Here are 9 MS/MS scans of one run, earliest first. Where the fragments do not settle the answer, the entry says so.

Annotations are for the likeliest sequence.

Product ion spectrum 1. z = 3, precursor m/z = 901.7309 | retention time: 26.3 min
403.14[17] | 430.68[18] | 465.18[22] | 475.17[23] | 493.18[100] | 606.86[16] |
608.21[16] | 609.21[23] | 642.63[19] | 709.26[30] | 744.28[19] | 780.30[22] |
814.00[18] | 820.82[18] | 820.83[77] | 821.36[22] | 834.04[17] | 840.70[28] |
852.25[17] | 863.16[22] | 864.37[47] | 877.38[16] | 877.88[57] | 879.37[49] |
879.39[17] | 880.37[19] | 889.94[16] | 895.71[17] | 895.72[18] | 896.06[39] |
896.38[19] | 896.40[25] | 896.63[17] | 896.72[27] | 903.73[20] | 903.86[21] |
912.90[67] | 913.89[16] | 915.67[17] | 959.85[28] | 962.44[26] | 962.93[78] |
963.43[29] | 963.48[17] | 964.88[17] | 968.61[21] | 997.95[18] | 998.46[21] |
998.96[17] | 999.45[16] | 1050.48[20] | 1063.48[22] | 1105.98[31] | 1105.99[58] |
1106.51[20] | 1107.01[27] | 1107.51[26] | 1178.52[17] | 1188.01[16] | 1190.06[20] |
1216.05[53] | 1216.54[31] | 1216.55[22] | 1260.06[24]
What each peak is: y15^2 = 820.83, y16^2 = 877.88, y17^2 = 912.90, y17^3 = 609.21, y18^2 = 962.93, y19^2 = 997.95, y21^2 = 1105.99, y22^2 = 1188.01, y23^2 = 1216.05, b6 = 493.18, b7 = 608.21, b8 = 709.26, b9 = 780.30, b10 = 879.37, b12 = 1063.48, b6-18 = 475.17, p-18^3 = 896.06
Best match: GGASGYDTAVALPASGDDEEYAKEN[+0.9840]SK [50%]

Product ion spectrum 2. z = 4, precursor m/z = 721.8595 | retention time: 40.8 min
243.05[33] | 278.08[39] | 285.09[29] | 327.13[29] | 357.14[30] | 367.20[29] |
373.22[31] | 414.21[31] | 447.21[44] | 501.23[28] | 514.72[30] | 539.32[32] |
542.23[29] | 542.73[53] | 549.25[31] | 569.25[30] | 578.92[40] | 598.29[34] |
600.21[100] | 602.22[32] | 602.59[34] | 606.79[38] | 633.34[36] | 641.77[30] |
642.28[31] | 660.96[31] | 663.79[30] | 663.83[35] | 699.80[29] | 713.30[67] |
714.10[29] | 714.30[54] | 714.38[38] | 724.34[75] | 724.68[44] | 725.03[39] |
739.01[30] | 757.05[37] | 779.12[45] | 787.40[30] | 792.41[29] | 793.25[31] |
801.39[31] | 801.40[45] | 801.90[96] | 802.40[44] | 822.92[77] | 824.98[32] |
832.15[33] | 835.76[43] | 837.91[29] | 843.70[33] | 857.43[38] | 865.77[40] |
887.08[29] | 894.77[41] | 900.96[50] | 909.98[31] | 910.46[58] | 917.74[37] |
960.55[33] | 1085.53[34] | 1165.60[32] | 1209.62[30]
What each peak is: y15^2 = 801.90, y16^2 = 894.77, b11^2 = 641.77, b15^2 = 843.70, b22^2 = 1209.62, b5-18 = 569.25
Best match: NFDIPIAEPVWFKAGAQIFSEGGLDY [55%]

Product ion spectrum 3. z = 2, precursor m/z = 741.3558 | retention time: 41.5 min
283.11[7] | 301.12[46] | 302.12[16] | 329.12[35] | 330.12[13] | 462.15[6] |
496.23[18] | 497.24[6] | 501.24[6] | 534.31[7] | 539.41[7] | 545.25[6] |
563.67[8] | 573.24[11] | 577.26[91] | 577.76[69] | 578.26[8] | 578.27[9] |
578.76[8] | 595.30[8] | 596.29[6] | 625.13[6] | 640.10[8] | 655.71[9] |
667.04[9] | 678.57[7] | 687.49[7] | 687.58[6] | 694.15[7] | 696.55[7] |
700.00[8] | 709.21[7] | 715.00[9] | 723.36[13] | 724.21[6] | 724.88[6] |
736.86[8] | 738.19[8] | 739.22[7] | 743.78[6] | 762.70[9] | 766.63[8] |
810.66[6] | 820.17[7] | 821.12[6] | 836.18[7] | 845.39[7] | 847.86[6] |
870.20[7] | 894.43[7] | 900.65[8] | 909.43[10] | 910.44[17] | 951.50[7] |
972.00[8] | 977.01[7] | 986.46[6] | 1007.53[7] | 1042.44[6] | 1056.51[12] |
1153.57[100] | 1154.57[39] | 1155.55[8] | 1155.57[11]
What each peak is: y3 = 496.23, y4 = 595.30, y6 = 723.36, y8 = 909.43, y9 = 1056.51, y10 = 1153.57, y10^2 = 577.76, y12^2 = 655.71, b4 = 329.12, b6 = 573.24, b11 = 986.46, a4 = 301.12, a6 = 545.25, y3+i = 497.24, y6+i = 724.21, y10+i = 1154.57
Best match: GN[+0.9840]GVPFGEGAVWYK [90%]
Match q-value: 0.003

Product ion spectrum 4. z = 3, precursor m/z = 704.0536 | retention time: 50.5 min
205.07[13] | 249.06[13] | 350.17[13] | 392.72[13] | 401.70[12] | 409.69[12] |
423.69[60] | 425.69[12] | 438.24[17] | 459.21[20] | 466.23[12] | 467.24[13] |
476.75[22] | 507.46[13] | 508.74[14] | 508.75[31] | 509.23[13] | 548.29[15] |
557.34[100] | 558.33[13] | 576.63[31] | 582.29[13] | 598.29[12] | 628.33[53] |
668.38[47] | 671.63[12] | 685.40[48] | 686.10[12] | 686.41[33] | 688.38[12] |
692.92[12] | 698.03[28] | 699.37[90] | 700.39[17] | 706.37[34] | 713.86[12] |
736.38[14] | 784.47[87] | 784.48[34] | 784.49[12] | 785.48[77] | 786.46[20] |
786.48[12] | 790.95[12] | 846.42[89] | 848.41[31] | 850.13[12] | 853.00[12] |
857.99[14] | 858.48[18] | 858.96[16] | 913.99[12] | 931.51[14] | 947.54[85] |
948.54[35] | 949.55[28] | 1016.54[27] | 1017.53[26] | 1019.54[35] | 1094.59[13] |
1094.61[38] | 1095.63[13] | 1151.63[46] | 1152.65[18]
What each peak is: y5 = 557.34, y6 = 685.40, y7 = 784.47, y7^2 = 392.72, y8 = 947.54, y9 = 1094.61, y9^2 = 548.29, y10 = 1151.63, y10^2 = 576.63, y12^2 = 706.37, b6 = 628.33, b7 = 699.37, b7^2 = 350.17, b8 = 846.42, b8^2 = 423.69, b10 = 1016.54, b10^2 = 508.75, b11^2 = 582.29, b13^2 = 713.86, y6-17 = 668.38, y5+i = 558.33, b7+i = 700.39, y8+i = 948.54, y9+i = 1095.63, y10+i = 1152.65
Best match: GRLAMVAM[+15.9949]LGFYVQPLVTK [99%]
Cleavage: one end was not made by the enzyme

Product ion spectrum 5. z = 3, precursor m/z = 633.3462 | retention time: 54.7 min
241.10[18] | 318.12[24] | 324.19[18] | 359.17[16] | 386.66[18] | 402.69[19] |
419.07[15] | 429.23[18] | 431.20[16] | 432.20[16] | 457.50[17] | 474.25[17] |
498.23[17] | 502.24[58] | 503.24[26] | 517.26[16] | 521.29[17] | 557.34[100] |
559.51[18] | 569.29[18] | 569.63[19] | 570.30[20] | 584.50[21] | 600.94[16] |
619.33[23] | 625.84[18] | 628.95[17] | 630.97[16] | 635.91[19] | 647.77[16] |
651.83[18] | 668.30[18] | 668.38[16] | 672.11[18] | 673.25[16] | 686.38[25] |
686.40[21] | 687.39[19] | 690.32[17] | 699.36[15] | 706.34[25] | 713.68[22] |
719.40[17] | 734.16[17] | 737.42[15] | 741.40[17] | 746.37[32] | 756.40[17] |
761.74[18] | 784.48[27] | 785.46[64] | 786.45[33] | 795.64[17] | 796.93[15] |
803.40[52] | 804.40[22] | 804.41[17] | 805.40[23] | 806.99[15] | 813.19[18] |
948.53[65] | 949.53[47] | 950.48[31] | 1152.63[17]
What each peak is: y5 = 557.34, y6 = 686.38, y7 = 785.46, y8 = 948.53, y10 = 1152.63, y12^2 = 699.36, b4 = 431.20, b5 = 502.24, b7 = 746.37, b8 = 803.40, b8^2 = 402.69, y6-18 = 668.38, b5+i = 503.24, y7+i = 786.45, b8+i = 804.40, y8+i = 949.53
Best match: LAM[+15.9949]VAMLGFYVQ[+0.9840]PLVTK [90%]
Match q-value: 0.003

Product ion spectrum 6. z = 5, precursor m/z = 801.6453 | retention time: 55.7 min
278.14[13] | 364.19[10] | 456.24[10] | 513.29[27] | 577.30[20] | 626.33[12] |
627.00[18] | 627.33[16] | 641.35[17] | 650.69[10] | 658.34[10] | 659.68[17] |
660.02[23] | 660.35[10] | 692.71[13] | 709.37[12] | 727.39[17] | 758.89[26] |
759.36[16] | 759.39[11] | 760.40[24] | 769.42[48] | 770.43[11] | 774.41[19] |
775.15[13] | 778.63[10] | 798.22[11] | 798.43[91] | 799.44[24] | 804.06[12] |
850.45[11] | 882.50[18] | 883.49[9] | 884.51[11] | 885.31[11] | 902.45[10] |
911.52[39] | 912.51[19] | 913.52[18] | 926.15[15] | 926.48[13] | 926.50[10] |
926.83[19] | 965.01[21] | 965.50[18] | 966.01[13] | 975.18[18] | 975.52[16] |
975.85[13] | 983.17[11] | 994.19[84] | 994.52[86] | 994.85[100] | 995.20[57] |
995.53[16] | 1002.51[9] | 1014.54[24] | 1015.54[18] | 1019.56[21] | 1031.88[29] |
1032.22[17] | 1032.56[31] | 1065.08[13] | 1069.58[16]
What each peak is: y5 = 641.35, y6 = 769.42, y7 = 882.50, y8 = 1019.56, y18^2 = 965.01, y19^2 = 1014.54, y27^3 = 994.52, b6 = 626.33, b7 = 727.39, b7^2 = 364.19, b8 = 798.43, b9 = 911.52, b9^2 = 456.24, y8-17 = 1002.51, b7-18 = 709.37, y4 or b5 = 513.29, y6+i = 770.43, b8+i = 799.44, y7+i = 883.49, b9+i = 912.51
Best match: N[+0.9840]GRLALTALLGFEVQRHVVGGSPLANLAEHLQQPLQR [90%]
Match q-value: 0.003

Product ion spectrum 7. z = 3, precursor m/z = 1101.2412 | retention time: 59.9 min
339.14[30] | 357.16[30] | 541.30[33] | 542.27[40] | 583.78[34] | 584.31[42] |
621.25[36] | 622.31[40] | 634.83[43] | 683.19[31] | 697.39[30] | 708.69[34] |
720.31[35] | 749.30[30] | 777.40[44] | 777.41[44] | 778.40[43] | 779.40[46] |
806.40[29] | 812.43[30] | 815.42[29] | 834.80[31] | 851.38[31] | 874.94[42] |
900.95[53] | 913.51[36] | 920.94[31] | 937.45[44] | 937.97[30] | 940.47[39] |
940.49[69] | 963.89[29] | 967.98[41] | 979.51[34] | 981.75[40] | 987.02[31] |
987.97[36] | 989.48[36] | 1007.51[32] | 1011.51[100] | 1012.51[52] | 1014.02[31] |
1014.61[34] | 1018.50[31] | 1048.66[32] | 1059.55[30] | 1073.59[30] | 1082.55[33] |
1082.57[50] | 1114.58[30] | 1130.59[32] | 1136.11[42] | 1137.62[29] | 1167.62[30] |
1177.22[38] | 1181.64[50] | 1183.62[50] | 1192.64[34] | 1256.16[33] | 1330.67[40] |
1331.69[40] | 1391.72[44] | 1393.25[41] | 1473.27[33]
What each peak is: y5 = 621.25, y7 = 777.40, y8 = 940.49, y9 = 1011.51, y10 = 1082.57, y11 = 1183.62, y12 = 1330.67, y19^2 = 1014.02, y24^2 = 1256.16, y27^2 = 1391.72, y28^2 = 1473.27, b3 = 357.16, b23^2 = 1181.64, b3-18 = 339.14, b6 or y6 = 720.31, y9+i = 1012.51, y12+i = 1331.69
Best match: GIWYEAAQ[+0.9840]NAGIGVKEVAIFTAAYGVFEVAR [40%]; GIWYEAAQN[+0.9840]AGIGVKEVAIFTAAYGVFEVAR [20%]; GIWYEAAQNAGIGVKEVAIFTAAYGVFEVAR at M+1 [20%]

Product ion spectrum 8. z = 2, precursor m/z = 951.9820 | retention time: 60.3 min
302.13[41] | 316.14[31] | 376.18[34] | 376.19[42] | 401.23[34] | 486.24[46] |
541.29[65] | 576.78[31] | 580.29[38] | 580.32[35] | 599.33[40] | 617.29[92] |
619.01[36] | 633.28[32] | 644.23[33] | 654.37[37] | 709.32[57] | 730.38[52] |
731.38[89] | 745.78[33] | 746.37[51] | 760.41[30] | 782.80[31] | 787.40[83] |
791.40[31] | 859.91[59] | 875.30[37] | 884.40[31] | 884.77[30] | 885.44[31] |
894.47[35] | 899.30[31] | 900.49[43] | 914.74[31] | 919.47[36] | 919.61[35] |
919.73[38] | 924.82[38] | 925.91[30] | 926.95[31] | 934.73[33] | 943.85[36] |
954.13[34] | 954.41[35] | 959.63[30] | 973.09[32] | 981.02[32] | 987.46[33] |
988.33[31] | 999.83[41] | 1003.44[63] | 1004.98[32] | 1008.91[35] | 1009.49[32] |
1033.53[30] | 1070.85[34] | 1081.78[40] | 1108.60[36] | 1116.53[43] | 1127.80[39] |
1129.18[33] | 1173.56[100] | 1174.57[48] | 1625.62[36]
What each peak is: y4 = 376.19, y6 = 580.29, y7 = 709.32, y9 = 1003.44, y10 = 1116.53, y11 = 1173.56, y16^2 = 859.91, b3 = 316.14, b5 = 486.24, b6 = 617.29, b7 = 730.38, b8 = 787.40, b9 = 900.49, b6-18 = 599.33, y11+i = 1174.57
Best match: LAMLGMLGLFM[+15.9949]Q[+0.9840]GFATGK [98%]
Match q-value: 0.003

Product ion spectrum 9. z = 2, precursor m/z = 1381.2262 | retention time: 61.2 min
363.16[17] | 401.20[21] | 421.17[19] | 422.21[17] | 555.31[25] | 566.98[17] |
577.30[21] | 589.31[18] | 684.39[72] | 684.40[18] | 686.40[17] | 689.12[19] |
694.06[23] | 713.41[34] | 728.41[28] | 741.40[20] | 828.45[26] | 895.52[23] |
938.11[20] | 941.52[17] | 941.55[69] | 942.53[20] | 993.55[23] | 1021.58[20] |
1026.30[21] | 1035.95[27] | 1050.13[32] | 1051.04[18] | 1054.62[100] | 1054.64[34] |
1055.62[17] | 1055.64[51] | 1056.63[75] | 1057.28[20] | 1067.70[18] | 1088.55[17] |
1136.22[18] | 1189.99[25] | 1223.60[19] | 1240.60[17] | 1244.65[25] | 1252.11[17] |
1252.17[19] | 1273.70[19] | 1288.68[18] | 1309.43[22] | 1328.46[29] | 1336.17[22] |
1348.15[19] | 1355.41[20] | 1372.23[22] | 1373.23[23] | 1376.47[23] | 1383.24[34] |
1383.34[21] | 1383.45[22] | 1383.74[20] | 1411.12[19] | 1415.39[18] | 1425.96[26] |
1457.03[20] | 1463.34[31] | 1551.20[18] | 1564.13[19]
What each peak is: y3 = 363.16, y5 = 577.30, y11 = 1240.60, b7 = 684.39, b8 = 741.40, b9 = 828.45, b10 = 941.55, b11 = 1054.64, a4 = 401.20, a8 = 713.41, y11-17 or y23^2 = 1223.60, p-18^2 = 1372.23, b10+i = 942.53, b11+i = 1055.62
Best match: LAMLGVVGSLIPELQGQ[+0.9840]GAWYTLSEK [50%]; LAMLGVVGSLIPELQGQGAWYTLSEK at M+1 [10%]

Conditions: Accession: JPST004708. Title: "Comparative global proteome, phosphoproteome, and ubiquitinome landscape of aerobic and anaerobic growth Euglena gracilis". The sample was prepared from Euglena gracilis. Sample conditions: strain: NIES-48; material: cells; treatment: anaerobic (sealed, dark, no shaking, 2 days); medium: nitrogen-free modified Cramer-Myers medium pH 3.5; extract: K-epsilon-GG ubiquitin remnant peptide enrichment; method: timsTOF HT, 60 min gradient, DDA. Protein digestion was performed with trypsin. Expect fragment mass errors of up to 0.5 m/z.